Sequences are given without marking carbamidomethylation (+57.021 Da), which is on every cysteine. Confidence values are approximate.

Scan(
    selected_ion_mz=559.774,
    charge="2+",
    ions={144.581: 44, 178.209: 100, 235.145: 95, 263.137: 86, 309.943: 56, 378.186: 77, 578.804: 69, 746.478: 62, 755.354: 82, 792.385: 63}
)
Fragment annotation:
  755.354 y7+
  378.186 y7++
  263.137 b2+ +YV
  235.145 a2+
Candidate: YVTPM[Oxidation]AGHAR - 0.60
Observed mass: 1117.533 Da

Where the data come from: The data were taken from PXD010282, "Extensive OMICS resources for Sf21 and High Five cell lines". Species in the dataset: Spodoptera frugiperda and Trichoplusia ni. Recorded for this sample: strain: High Five; material: cells; extract: tryptic peptides, high pH reversed-phase prefractionated; method: MaxQuant Andromeda peak list, HCD FTMS. enzyme=trypsin. Fragment peaks have been charge-reduced to 1+ wherever their charge could be determined.